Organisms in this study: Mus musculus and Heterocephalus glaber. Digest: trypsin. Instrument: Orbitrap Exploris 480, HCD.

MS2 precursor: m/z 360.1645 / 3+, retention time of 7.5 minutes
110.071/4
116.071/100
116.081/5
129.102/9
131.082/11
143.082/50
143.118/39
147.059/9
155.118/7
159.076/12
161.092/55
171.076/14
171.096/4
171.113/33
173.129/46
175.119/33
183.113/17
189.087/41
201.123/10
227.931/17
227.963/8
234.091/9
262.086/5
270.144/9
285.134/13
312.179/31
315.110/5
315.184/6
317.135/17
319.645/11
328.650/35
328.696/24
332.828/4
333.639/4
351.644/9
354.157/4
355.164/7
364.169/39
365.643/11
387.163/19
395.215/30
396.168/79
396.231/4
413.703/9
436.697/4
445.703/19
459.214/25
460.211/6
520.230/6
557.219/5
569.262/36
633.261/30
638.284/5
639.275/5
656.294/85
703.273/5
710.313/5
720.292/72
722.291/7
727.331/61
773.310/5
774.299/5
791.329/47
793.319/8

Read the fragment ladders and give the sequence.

Given a precursor m/z of 360.1645 and a charge of 3+, the neutral mass equals 1077.472 Da.

From the C-terminus, the y series, with water plus one proton (19.018) as its origin:
y1 175.119: +156.101 = R
y2 312.179: +137.060 = H
y3 459.214: +147.035 = M(+15.99)
y 633.261: +174.047 = tentatively S + S
y 720.292: +87.031 = S
y 791.329: +71.037 = A
Last y ion to MH+: 287.15 = a gap that could be M + R

The steps fix {287.15}AS{174.047}M[Oxidation]HR, where a mass stands for residues that they leave open.

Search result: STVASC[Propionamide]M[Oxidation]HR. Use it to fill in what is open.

287.15 = STV (calculated 287.148)
174.047 = C[Propionamide] (calculated 174.046)
Peptide mass: 1077.470 Da (calculated).

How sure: very likely, 90%
Fragment ions: imm H 110.071 | a2 161.092 | b2-18 171.076 | y1 175.119 | b2 189.087 | b3-18 270.144 | y4-64^2 285.134 | y2 312.179 | y4^2 317.135 | y5-18^2 351.644 | parent-18^3 354.157 | y6-64^2 364.169 | y6-18^2 387.163 | y3-64 395.215 | y6^2 396.168 | y7-64^2 413.703 | y7-18^2 436.697 | y7^2 445.703 | y3 459.214 | y4-64 569.262 | y4 633.261 | y5-64 656.294 | y5 720.292 | y6-64 727.331 | y6-17 774.299 | y6 791.329